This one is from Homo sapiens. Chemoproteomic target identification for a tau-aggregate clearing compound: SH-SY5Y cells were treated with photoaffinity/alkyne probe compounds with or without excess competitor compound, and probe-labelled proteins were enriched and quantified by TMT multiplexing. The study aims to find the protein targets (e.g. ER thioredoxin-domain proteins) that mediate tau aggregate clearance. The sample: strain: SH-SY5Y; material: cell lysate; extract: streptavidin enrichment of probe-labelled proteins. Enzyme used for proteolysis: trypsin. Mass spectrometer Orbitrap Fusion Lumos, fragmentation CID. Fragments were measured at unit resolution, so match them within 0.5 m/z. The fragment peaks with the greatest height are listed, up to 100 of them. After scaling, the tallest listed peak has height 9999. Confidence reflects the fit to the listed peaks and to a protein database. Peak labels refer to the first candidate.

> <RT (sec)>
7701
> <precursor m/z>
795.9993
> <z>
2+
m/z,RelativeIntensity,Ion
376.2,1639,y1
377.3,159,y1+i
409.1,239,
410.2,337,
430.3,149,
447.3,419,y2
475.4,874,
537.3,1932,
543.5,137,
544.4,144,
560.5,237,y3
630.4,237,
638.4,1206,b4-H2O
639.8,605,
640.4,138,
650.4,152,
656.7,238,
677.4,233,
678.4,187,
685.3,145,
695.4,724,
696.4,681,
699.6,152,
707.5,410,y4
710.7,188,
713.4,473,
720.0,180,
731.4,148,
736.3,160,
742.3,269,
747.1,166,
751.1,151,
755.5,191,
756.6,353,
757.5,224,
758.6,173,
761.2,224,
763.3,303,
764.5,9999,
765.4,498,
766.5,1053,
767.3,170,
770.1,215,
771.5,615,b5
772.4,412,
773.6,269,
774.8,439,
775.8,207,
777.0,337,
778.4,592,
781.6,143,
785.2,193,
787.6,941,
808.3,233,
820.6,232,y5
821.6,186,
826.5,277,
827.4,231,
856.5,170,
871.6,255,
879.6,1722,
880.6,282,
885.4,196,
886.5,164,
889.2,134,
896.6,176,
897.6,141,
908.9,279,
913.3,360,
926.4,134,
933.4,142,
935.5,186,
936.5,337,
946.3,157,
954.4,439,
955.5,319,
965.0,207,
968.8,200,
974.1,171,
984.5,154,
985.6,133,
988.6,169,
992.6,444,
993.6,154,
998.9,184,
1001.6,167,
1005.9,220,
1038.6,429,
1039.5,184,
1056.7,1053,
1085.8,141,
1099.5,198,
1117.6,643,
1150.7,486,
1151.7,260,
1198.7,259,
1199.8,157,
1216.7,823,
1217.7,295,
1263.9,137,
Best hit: [TMT6plex]-VTLLDLM[Oxidation]IAK[TMT6plex] (90%)
Theoretical neutral mass: 1589.9832 Da; Precursor error: +0.5 ppm; Explained intensity: 11%; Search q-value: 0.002; Measured neutral mass: 1589.984 Da; Residues the ladder does not order: V1-D5